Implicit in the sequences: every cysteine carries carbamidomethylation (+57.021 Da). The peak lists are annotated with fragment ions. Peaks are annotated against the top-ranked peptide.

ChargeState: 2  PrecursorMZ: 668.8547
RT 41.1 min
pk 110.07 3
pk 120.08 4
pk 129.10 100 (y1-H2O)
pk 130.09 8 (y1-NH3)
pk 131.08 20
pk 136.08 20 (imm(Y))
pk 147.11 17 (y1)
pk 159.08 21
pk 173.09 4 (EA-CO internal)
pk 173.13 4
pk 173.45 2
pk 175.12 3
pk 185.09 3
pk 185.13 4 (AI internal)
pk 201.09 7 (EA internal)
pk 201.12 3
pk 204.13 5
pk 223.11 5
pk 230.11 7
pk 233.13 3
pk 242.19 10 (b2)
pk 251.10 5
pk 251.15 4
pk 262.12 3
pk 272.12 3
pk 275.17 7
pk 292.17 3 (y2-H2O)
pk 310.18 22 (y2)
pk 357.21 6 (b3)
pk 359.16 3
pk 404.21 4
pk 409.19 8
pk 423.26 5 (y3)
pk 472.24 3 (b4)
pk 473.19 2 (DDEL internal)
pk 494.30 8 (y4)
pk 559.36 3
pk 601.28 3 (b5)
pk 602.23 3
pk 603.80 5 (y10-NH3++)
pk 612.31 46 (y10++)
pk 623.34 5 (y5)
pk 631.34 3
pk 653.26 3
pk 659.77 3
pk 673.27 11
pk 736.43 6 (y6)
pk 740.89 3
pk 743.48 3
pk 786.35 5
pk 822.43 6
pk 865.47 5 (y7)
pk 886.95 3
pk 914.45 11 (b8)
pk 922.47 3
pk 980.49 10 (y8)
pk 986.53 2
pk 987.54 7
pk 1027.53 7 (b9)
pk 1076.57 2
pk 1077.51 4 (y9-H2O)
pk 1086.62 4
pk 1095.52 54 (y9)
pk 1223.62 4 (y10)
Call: IKDDELEAIYK
Reliability: 0.99
Mods: none
Formula: C60H97N13O21
Theoretical neutral mass: 1335.6922 Da
Error: +2.0 ppm
Cleavages seen: 10 of 10
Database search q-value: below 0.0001
Taxon: Sulfurospirillum multivorans
Order taken from the database: none
Likely also present: SAAEYANGHINGAINIEAGK (3+, m/z 667.33): b2 at 159.08, y2 at 204.13, b3 at 230.11, y3 at 275.17, b4 at 359.16, y4 at 404.21, y6 at 631.34, y10 at 986.53

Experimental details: Species listed for the study: Sulfurospirillum multivorans and Sulfurospirillum cavolei NBRC 109482. The sample: material: cells; extract: crude extract, short SDS gel cleanup. The digest was prepared with trypsin. Acquired on Orbitrap Fusion with HCD.